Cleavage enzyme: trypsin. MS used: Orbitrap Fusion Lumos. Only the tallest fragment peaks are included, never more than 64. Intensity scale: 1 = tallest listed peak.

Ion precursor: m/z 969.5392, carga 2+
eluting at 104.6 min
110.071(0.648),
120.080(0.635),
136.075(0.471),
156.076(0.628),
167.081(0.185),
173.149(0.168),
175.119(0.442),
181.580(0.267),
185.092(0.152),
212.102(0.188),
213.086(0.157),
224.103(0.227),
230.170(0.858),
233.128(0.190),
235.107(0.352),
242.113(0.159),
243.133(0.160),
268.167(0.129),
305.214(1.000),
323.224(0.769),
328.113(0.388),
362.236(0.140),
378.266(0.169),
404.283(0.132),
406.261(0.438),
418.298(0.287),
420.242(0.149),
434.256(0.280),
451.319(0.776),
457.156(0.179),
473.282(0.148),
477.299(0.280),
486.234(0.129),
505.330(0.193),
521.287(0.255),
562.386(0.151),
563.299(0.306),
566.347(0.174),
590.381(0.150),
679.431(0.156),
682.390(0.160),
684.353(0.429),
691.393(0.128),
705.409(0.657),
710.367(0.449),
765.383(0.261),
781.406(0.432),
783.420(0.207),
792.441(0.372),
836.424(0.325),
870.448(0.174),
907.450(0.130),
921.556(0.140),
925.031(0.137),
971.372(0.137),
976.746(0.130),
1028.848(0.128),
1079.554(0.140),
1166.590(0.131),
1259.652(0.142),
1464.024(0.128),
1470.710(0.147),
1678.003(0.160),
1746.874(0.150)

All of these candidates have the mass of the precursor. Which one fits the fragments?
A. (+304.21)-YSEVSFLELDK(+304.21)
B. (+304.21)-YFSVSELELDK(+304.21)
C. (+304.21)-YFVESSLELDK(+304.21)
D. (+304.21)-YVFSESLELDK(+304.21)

The answer is A. b and y ions with a match: 8 for A, 5 for B, 5 for C and 5 for D.

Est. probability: 99%
Peak annotations:
| m/z | ion |
|---|---|
| 120.080 | Imm-F |
| 136.075 | Imm-Y |
| 305.214 | tag ion |
| 451.319 | y1 |
| 566.347 | y2 |
| 679.431 | y3 |
| 684.353 | b3 |
| 783.420 | b4 |
| 870.448 | b5 |
| 921.556 | y5 |
| 1259.652 | b8 |